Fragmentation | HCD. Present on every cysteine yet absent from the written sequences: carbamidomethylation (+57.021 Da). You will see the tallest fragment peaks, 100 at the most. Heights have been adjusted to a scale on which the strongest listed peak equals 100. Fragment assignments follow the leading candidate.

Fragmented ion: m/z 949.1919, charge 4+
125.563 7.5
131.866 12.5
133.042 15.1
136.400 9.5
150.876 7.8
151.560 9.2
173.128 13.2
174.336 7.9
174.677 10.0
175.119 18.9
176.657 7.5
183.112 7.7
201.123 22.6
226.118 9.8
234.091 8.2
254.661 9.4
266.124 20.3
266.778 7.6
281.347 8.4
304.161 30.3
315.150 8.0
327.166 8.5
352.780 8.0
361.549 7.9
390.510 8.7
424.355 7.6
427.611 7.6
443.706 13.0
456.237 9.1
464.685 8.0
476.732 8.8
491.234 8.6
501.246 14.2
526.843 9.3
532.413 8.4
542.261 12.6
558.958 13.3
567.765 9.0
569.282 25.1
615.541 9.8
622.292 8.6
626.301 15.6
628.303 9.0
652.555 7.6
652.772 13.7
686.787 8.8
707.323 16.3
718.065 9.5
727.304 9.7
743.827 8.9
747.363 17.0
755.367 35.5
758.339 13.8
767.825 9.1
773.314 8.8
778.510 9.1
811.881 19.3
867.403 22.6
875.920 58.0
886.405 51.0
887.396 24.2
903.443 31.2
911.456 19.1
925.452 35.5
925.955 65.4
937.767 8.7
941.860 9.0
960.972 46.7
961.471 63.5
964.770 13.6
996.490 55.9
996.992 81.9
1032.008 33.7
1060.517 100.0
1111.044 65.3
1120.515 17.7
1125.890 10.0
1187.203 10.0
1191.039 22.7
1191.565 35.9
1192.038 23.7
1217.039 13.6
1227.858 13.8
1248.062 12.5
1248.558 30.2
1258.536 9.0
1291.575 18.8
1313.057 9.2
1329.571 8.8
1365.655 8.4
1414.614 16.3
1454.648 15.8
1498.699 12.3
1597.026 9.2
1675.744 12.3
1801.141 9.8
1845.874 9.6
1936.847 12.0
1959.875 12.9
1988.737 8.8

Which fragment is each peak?
ion	m/z
y1 +R	175.119
y2 +E	304.161
y7	755.367
y8 +R	911.456
y8++	456.237
y10++ +PE	569.282
y11++ +N	626.301
y13++ +EL	747.363
y14++ +E	811.881
y15++ +Q	875.920
y16++ +V	925.452
y17++ +A	960.972
y18++ +A	996.490
y19++ +A	1032.008
y20++ +G	1060.517
y21++ +T	1111.044
y23++ +NC	1248.062
y26+++ +QTS	937.767
b2 +LS	201.123
b6	758.339
b7 +Q	886.405
b7++	443.706
b12++	707.323
y15-NH3++	867.403
b2-H2O	183.112
a2	173.128
internal QP	226.118
internal QH	266.124
internal PQT	327.166
internal QHQP	491.234
immonium C(cam)	133.042
y16++ isotope	925.955
y17++ isotope	961.471
y18++ isotope	996.992
y23++ isotope	1248.558

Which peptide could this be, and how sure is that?
LSEYQHQPQTSNCTGAAAVQEELNPERPPGAEER 0.99

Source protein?
Protein HEXIM1 (HEXIM1, O94992), residues 6 to 39.

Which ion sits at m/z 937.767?
The ion at m/z 937.767 is y26+++, corresponding to the last 26 residues (QTSNCTGAAAVQEELNPERPPGAEER), charge 3+.

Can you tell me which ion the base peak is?
It is y20++ at m/z 1060.517: the last 20 residues (GAAAVQEELNPERPPGAEER), charge 2+.